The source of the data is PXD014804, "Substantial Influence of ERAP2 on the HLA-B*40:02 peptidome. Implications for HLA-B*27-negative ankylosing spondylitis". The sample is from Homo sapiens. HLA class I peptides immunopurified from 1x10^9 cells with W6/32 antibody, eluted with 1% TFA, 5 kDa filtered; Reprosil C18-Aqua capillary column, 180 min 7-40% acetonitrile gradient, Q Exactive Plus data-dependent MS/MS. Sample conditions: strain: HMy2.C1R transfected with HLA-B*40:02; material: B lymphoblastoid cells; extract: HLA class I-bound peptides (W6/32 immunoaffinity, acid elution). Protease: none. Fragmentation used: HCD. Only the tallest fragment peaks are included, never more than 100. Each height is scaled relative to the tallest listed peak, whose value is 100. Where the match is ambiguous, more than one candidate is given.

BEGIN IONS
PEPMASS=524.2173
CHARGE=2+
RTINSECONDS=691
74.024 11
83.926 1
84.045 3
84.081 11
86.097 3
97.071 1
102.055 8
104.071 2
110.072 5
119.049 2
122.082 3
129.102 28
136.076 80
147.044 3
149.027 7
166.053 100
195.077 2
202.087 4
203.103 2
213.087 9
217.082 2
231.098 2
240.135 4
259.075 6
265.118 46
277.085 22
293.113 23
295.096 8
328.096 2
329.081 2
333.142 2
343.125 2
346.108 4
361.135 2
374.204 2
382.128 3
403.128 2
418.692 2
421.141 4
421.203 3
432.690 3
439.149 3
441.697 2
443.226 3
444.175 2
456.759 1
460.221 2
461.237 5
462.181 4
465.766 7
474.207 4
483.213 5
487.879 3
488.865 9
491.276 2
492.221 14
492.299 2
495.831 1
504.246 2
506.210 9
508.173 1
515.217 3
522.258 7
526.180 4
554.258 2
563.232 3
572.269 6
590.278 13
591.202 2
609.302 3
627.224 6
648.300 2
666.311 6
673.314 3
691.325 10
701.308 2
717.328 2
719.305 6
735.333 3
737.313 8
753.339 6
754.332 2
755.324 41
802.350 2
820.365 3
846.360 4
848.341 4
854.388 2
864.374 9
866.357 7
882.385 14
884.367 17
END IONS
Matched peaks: y1 at 166.053, y2 at 295.096, y3 at 382.128, y4 at 439.149, y5 at 526.180, y6 at 627.224, y7 at 755.324, y8 at 884.367, b2 at 293.113, b4 at 522.258, b6 at 666.311, b7 at 753.339, b8 at 882.385, b8++ at 441.697, y2-CH4SO at 231.098, y2-H2O at 277.085, y4-H2O at 421.141, y5-CH4SO at 462.181, y5-H2O at 508.173, y6-CH4SO at 563.232, y7-CH4SO at 691.325, y7-H2O at 737.313, y8-CH4SO at 820.365, y8-H2O at 866.357, b4-H2O at 504.246, b6-H2O at 648.300, b7-H2O at 735.333, b8-H2O at 864.374, b8-H2O++ at 432.690, a2 at 265.118, a8 at 854.388, prec-CH4SO++ at 492.221, prec-H2O++ at 515.217, internal SE at 217.082, internal TSGS at 333.142, internal SGSE at 361.135, internal KTSG at 374.204, imm E-H2O at 84.045, imm K-NH3 at 84.081, imm E at 102.055, imm Y at 136.076
Top hit: YEKTSGSEM[+15.9949], almost certain, 99%
Theoretical neutral mass: 1046.4226 Da; Explained intensity: 70%; Precursor neutral mass: 1046.420 Da